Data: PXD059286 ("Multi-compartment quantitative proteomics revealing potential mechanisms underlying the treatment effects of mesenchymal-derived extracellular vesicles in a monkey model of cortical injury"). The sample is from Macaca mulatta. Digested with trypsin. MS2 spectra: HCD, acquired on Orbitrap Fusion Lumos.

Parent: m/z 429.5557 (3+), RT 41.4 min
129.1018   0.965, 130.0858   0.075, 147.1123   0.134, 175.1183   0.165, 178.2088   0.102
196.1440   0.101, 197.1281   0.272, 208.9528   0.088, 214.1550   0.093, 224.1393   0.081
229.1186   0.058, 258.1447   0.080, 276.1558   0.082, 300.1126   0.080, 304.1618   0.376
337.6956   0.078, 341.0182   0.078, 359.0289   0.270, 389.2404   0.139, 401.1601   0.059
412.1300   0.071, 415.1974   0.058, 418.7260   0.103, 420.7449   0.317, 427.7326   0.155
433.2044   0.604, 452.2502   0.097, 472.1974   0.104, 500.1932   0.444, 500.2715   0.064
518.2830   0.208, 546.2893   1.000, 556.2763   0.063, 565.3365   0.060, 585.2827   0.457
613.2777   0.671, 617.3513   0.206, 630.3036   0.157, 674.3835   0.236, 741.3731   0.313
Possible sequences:
1) C[Pyro-carbamidomethyl]REALKLEER (moderate, 75%)
2) something unlisted (very low, 25%)
Observed mass: 1285.645 Da
Assignments:
175.1183	y1
300.1126	b2
304.1618	y2
337.6956	y5^2
401.1601	a3
412.1300	b3-17
415.1974	y3-18
418.7260	b7-18^2
427.7326	b7^2
433.2044	y3
472.1974	a4
500.1932	b4
500.2715	int. KLEE
546.2893	y4
585.2827	a5
613.2777	b5
674.3835	y5
741.3731	b6